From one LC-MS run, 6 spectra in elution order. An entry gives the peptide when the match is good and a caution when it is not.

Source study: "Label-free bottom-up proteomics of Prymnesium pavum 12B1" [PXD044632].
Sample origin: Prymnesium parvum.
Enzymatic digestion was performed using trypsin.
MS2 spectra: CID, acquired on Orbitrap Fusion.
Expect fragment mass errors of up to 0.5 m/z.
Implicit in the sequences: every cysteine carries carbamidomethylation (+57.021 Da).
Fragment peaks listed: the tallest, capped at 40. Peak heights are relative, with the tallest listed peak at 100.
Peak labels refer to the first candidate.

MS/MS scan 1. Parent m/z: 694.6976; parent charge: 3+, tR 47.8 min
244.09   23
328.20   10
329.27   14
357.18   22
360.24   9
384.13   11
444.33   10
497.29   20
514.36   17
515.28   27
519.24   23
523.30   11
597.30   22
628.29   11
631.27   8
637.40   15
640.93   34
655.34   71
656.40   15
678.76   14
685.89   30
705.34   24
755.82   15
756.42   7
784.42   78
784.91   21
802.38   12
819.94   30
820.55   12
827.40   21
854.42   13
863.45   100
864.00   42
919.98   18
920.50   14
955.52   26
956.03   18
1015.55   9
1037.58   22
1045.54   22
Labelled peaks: no ion series assigned
ID: no reliable match

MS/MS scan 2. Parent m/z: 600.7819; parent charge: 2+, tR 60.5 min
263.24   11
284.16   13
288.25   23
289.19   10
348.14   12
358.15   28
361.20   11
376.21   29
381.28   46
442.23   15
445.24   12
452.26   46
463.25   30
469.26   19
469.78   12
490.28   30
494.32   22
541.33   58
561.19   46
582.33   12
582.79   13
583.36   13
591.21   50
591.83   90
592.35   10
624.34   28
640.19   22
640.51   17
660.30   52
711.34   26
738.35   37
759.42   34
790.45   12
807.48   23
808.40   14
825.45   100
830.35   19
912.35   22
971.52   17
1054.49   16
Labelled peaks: 263.24 b2, 284.16 y2, 348.14 a3, 358.15 b3-H2O, 376.21 b3, 381.28 y3, 445.24 b4-H2O, 452.26 y4, 463.25 b4, 469.78 y9(2+), 591.83 parent-H2O(2+), 624.34 y6, 738.35 y7, 825.45 y8, 1054.49 b10
ID: (+27.99)-FSLSNGDAPHK [85%]
Precursor error: -6.5 ppm
Backbone bonds with an ion: 8 of 10

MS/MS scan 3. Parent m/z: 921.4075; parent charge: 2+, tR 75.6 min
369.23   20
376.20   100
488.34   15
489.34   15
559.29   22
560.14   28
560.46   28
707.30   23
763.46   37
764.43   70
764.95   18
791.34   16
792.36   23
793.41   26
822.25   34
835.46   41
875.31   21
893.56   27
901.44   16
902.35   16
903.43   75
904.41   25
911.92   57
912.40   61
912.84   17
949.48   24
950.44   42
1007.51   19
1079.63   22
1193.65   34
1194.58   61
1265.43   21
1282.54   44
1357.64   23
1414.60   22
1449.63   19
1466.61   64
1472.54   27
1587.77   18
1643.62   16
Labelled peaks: 376.20 y4, 489.34 y5, 560.14 y6, 707.30 y7, 763.46 b7, 764.43 y8, 764.95 y15(2+), 822.25 y16(2+), 835.46 y9, 875.31 b8-NH3, 912.40 parent-H2O(2+), 950.44 y10, 1007.51 b9, 1079.63 y11, 1194.58 y12, 1265.43 b12-NH3, 1282.54 b12, 1357.64 y13, 1414.60 y14, 1449.63 b14-NH3, 1466.61 b14, 1643.62 y16
ID: VVDNGYDEDAGFAIN(+0.98)GGK [95%]
Precursor error: -6.0 ppm
Backbone bonds with an ion: 13 of 17

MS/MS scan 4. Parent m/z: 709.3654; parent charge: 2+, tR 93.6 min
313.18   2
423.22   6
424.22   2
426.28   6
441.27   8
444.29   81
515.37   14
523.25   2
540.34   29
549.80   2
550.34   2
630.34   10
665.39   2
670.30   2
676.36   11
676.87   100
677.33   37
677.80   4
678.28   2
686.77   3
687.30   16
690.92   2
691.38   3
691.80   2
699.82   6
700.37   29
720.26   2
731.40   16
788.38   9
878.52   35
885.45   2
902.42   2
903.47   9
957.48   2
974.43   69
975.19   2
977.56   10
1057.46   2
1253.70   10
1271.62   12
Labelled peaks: 313.18 b3, 423.22 b4-H2O, 426.28 y4-H2O, 441.27 b4, 444.29 y4, 515.37 y5, 523.25 b5-NH3, 540.34 b5, 630.34 y6, 670.30 b6-NH3, 687.30 b6, 700.37 parent-H2O(2+), 731.40 y7, 788.38 b7, 878.52 y8, 885.45 b8-H2O, 903.47 b8, 957.48 b9-NH3, 974.43 b9, 977.56 y9, 1253.70 b12-H2O, 1271.62 b12
ID: (+27.99)-LNGQVFTDAPTVK [85%]
Precursor error: -6.1 ppm
Backbone bonds with an ion: 8 of 12

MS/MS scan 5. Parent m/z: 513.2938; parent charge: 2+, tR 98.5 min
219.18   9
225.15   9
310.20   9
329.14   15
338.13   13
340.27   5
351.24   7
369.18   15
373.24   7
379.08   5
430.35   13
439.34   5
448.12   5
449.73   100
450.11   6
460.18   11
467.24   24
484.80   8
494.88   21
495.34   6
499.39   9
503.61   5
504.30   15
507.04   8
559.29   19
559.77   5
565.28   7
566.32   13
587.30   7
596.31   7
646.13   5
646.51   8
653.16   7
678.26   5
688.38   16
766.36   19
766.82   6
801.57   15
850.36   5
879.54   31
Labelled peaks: 225.15 b2, 310.20 a3, 338.13 b3, 373.24 y3, 430.35 y4, 439.34 a4, 449.73 y8(2+), 467.24 b4, 504.30 parent-H2O(2+), 559.29 y5, 596.31 b5, 688.38 y6, 766.36 b7, 801.57 y7, 879.54 b8
ID: (+27.99)-VPLEEGIIK [90%]
Precursor error: -7.2 ppm
Backbone bonds with an ion: 8 of 8

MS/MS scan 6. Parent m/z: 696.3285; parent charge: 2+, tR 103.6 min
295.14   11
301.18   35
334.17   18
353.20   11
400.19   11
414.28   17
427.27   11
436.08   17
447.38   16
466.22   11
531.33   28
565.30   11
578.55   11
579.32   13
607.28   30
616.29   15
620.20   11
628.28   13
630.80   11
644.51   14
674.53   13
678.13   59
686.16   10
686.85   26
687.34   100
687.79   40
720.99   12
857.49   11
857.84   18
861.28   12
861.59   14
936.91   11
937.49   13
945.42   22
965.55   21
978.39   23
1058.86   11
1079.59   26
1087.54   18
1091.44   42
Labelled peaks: 295.14 b2-H2O, 301.18 y3, 414.28 y4, 427.27 b3, 616.29 y6, 687.34 parent-H2O(2+), 965.55 y8, 978.39 b7, 1079.59 y9, 1091.44 b8
ID: (+27.99)-FHNWYMALPGK [85%]
Precursor error: -4.9 ppm
Backbone bonds with an ion: 5 of 10